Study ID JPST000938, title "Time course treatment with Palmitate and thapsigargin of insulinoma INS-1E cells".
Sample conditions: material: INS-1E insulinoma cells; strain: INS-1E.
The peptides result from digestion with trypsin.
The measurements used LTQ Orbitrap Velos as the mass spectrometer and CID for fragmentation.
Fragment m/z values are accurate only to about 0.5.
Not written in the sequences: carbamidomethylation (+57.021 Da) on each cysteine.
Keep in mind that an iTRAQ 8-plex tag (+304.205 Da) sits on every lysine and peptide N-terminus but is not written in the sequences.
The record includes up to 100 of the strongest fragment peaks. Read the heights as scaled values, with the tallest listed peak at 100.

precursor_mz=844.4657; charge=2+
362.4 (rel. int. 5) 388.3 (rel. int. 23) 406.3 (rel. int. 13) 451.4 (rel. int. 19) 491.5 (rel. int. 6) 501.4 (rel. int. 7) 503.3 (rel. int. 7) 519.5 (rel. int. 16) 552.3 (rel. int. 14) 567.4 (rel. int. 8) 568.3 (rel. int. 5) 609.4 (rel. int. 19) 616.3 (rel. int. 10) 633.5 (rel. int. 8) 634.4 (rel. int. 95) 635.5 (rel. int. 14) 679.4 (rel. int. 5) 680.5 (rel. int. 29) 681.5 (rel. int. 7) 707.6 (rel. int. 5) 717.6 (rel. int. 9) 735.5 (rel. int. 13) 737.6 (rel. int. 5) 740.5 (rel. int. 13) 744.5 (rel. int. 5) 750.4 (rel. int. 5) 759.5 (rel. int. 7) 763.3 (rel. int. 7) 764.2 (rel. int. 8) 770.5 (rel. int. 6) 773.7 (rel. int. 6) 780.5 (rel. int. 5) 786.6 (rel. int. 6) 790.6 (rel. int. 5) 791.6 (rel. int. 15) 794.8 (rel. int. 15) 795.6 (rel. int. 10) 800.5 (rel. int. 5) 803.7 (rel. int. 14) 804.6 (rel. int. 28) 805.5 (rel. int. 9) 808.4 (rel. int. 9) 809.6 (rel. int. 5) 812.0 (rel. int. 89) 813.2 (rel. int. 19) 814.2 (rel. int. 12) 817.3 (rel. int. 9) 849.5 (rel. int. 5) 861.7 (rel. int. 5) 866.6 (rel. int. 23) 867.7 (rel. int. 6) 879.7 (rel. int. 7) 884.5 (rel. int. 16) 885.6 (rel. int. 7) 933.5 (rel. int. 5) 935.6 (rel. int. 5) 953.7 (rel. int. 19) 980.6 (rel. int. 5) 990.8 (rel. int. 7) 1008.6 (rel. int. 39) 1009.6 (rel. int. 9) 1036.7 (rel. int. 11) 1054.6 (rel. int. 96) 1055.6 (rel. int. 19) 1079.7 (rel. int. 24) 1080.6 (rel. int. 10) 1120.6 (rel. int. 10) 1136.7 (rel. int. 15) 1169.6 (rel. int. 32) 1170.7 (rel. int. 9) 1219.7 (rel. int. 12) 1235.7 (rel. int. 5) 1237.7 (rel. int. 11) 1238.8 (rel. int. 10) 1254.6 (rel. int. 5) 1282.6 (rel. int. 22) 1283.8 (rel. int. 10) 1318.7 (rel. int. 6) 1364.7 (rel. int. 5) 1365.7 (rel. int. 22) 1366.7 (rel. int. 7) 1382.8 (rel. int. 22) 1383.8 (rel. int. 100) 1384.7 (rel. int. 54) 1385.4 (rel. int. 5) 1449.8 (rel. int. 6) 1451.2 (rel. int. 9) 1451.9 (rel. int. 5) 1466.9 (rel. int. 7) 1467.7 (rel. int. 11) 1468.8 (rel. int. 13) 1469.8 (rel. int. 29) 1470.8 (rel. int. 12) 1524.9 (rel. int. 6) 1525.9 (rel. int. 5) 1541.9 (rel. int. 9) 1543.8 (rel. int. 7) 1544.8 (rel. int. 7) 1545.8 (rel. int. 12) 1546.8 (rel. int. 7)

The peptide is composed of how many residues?
Residue count: 11.

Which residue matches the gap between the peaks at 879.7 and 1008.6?
It works out to 128.9, which fits glutamate (E) (residue mass 129.0).

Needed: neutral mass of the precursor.
Result 1686.917 Da; calc: (m/z − 1.00728) × 2.

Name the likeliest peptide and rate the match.
TLDTSGEAGTK
Match confidence: 99%

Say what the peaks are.
406.3 b1; 451.4 y1; 491.5 a2; 501.4 b2-H2O; 519.5 b2; 552.3 y2; 609.4 y3; 634.4 b3; 635.5 b3+i; 680.5 y4; 681.5 y4+i; 707.6 a4; 717.6 b4-H2O; 735.5 b4; 849.5 y6-NH3; 861.7 b6-H2O; 866.6 y6; 867.7 y6+i; 879.7 b6; 935.6 y7-H2O; 953.7 y7; 980.6 a7; 1008.6 b7; 1009.6 b7+i; 1054.6 y8; 1055.6 y8+i; 1079.7 b8; 1080.6 b8+i; 1136.7 b9; 1169.6 y9; 1170.7 y9+i; 1219.7 b10-H2O; 1237.7 b10; 1238.8 b10+i; 1282.6 y10; 1283.8 y10+i